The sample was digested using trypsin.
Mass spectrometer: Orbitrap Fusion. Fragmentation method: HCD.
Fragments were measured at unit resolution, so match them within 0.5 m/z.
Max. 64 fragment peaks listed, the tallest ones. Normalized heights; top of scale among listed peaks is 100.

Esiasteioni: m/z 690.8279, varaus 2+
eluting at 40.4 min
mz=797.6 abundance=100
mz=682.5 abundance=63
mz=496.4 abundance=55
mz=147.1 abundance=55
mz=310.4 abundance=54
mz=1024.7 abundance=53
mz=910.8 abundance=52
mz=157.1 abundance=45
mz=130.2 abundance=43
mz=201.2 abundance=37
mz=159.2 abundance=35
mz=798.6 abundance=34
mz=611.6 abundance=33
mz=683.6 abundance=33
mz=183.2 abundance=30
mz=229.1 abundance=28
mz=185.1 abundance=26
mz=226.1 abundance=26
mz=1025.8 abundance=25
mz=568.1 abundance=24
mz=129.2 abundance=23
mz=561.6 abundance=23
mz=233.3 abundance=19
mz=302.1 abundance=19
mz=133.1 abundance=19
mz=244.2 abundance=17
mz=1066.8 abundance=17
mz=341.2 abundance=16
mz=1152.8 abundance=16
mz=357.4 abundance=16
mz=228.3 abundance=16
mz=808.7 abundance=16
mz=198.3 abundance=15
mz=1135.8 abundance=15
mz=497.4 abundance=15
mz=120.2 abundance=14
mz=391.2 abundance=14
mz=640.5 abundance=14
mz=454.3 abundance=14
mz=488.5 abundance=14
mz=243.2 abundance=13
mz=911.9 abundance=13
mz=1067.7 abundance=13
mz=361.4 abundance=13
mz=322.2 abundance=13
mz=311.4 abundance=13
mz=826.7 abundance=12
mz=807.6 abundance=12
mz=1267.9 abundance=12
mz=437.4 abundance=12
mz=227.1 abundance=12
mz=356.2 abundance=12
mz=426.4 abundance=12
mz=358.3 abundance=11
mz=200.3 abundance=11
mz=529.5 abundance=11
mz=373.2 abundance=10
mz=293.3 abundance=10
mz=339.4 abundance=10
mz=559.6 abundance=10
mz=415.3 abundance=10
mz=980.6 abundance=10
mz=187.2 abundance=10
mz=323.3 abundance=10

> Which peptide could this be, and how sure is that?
{"LDQNLDADWYK": 0.99}

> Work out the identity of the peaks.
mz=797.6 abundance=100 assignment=y6
mz=682.5 abundance=63 assignment=y5
mz=496.4 abundance=55 assignment=y3
mz=147.1 abundance=55 assignment=y1
mz=310.4 abundance=54 assignment=y2
mz=1024.7 abundance=53 assignment=y8
mz=910.8 abundance=52 assignment=y7
mz=157.1 abundance=45 assignment=unassigned
mz=130.2 abundance=43 assignment=unassigned
mz=201.2 abundance=37 assignment=a2
mz=159.2 abundance=35 assignment=imm(W)
mz=798.6 abundance=34 assignment=y6 M+1
mz=611.6 abundance=33 assignment=y4
mz=683.6 abundance=33 assignment=y5 M+1
mz=183.2 abundance=30 assignment=unassigned
mz=229.1 abundance=28 assignment=unassigned
mz=185.1 abundance=26 assignment=unassigned
mz=226.1 abundance=26 assignment=unassigned
mz=1025.8 abundance=25 assignment=y8 M+1
mz=568.1 abundance=24 assignment=unassigned
mz=129.2 abundance=23 assignment=y1-H2O
mz=561.6 abundance=23 assignment=unassigned
mz=233.3 abundance=19 assignment=unassigned
mz=302.1 abundance=19 assignment=unassigned
mz=133.1 abundance=19 assignment=unassigned
mz=244.2 abundance=17 assignment=unassigned
mz=1066.8 abundance=17 assignment=unassigned
mz=341.2 abundance=16 assignment=unassigned
mz=1152.8 abundance=16 assignment=y9
mz=357.4 abundance=16 assignment=b3
mz=228.3 abundance=16 assignment=unassigned
mz=808.7 abundance=16 assignment=unassigned
mz=198.3 abundance=15 assignment=unassigned
mz=1135.8 abundance=15 assignment=unassigned
mz=497.4 abundance=15 assignment=y3 M+1
mz=120.2 abundance=14 assignment=unassigned
mz=391.2 abundance=14 assignment=unassigned
mz=640.5 abundance=14 assignment=unassigned
mz=454.3 abundance=14 assignment=unassigned
mz=488.5 abundance=14 assignment=unassigned
mz=243.2 abundance=13 assignment=unassigned
mz=911.9 abundance=13 assignment=y7 M+1
mz=1067.7 abundance=13 assignment=unassigned
mz=361.4 abundance=13 assignment=unassigned
mz=322.2 abundance=13 assignment=unassigned
mz=311.4 abundance=13 assignment=unassigned
mz=826.7 abundance=12 assignment=unassigned
mz=807.6 abundance=12 assignment=unassigned
mz=1267.9 abundance=12 assignment=unassigned
mz=437.4 abundance=12 assignment=unassigned
mz=227.1 abundance=12 assignment=unassigned
mz=356.2 abundance=12 assignment=unassigned
mz=426.4 abundance=12 assignment=unassigned
mz=358.3 abundance=11 assignment=unassigned
mz=200.3 abundance=11 assignment=unassigned
mz=529.5 abundance=11 assignment=unassigned
mz=373.2 abundance=10 assignment=unassigned
mz=293.3 abundance=10 assignment=y2-NH3
mz=339.4 abundance=10 assignment=b3-H2O
mz=559.6 abundance=10 assignment=unassigned
mz=415.3 abundance=10 assignment=unassigned
mz=980.6 abundance=10 assignment=unassigned
mz=187.2 abundance=10 assignment=unassigned
mz=323.3 abundance=10 assignment=unassigned

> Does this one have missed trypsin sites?
No missed sites.

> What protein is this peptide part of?
Procathepsin L (CTSL, Q28944), residues 21 to 31 (shared; other genes: 3).